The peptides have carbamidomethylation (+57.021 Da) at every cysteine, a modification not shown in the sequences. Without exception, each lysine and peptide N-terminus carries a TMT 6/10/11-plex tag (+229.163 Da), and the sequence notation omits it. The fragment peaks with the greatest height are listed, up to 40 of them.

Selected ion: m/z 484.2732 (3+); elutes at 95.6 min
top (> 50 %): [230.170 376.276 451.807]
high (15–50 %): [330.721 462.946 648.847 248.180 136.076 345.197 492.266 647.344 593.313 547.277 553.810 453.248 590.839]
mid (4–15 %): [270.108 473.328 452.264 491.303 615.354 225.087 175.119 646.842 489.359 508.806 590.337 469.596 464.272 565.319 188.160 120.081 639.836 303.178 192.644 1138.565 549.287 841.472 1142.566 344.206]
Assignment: DFTPNRDK [0.99]
PTMs: only the fixed ones; Molecular formula: C58[13C]8H105N15[15N]2O19; Theoretical neutral mass: 1449.7982 Da; Mass error: -0.3 ppm; Intensity explained: 40%; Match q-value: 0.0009; Protein: E3 ubiquitin-protein ligase RBBP6 (RBBP6, Q7Z6E9)
Fragment assignments:
376.28	y1 +K
491.30	y2 +D
553.81	y7^2
345.20	b1 +D
492.27	b2 +F
593.31	b3 +T
841.47	y5-17
464.27	a2
565.32	a3
120.08	imm(F)
230.17	intact tag

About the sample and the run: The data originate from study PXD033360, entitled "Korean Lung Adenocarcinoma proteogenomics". Organism: Homo sapiens. The protease here was trypsin. Measured on Q Exactive (HCD).